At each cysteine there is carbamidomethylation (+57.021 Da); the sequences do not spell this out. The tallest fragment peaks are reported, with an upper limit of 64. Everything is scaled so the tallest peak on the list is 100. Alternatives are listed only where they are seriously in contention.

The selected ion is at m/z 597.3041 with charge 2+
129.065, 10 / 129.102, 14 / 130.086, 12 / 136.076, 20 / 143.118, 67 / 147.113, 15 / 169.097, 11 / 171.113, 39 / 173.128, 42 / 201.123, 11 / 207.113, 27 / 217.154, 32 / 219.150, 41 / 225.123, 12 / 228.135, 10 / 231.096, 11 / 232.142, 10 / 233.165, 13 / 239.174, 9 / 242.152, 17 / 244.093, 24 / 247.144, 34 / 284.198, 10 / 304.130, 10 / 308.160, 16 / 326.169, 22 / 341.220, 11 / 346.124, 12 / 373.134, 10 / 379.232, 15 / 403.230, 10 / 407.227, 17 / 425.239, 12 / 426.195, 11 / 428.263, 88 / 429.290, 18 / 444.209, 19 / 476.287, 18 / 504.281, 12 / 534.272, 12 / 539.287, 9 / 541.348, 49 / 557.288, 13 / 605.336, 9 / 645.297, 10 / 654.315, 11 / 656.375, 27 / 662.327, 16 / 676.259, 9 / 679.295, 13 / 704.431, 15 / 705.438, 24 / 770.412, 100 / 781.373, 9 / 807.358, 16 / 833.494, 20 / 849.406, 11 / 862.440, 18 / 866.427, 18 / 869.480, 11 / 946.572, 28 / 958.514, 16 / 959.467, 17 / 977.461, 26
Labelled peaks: 217.154 y2, 171.113 b2, 284.198 b3, 341.220 b4, 504.281 b5, 605.336 b6, 849.406 b8, 977.461 b9, 143.118 a2, 476.287 a5, 136.076 Imm-Y
Candidate: GILGYTEDQVV
P(correct): 0.85
Could also be: something unlisted, 0.15
Elemental formula: C53H84N12O19; Monoisotopic mass: 1192.5976 Da; Cleavages seen: 7 of 10; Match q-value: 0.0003; Neutral mass: 1192.594 Da; Specificity: one end was not made by the enzyme; Residues the ladder does not order: G1-I2, E7-D8

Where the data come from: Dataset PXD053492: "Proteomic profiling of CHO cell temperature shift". Sampled organism(s): Cricetulus griseus. Cells were lysed in RIPA buffer with sonication, then digested with trypsin by semi-automated SP3. Peptides were separated by nano C18 reversed-phase LC with a 150 min gradient and analysed by Orbitrap DDA (top 20 HCD) in positive mode. Sample conditions: strain: CHO-K1 (monoclonal antibody producing); material: cells; medium: SFM-II; treatment: 37 °C (no shift). Proteolytic enzyme: trypsin. MS/MS on Orbitrap Eclipse, fragmentation by HCD.